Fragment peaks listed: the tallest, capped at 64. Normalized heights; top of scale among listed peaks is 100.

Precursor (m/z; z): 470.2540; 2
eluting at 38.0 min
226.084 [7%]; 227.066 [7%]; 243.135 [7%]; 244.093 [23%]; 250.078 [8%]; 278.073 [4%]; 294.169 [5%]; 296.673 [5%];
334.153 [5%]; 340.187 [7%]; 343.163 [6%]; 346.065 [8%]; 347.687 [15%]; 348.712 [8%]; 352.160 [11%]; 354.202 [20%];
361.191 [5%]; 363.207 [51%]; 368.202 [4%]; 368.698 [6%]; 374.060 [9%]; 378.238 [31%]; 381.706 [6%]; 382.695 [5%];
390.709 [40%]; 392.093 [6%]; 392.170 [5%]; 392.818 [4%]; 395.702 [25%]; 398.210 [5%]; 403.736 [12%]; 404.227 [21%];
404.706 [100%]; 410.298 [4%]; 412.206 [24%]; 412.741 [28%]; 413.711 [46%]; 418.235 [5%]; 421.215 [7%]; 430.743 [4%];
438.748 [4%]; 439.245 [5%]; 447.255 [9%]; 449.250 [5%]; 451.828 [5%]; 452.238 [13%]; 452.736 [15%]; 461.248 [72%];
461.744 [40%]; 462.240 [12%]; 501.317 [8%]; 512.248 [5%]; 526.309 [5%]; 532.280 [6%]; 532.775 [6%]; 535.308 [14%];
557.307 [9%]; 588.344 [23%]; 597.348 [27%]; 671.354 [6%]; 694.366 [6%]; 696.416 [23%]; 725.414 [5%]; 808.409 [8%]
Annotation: 226.084 -> b2-H2O, 227.066 -> b2-NH3, 244.093 -> b2, 343.163 -> b3, 348.712 -> y6++, 395.702 -> b7-H2O++, 403.736 -> y7-H2O++, 404.227 -> y7-NH3++, 404.706 -> b7++, 412.741 -> y7++, 461.248 -> parent-H2O++, 461.744 -> parent-NH3++, 526.309 -> y4, 597.348 -> y5, 671.354 -> b6, 696.416 -> y6, 808.409 -> b7
Rank 1: DQVARTHL (99%)
Calculated mass: 938.4934 Da | Precursor mass error: +0.1 ppm | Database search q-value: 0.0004 | Species: Homo sapiens | Observed mass: 938.493 Da

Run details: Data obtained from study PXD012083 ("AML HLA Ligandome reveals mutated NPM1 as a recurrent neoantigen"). Sample species: Homo sapiens. Sample details: material: peripheral blood mononuclear cells; clinical group: acute myeloid leukemia; extract: HLA-bound peptides (immunoprecipitation). Sample preparation did not include digestion with a protease. Fragmentation type: CID.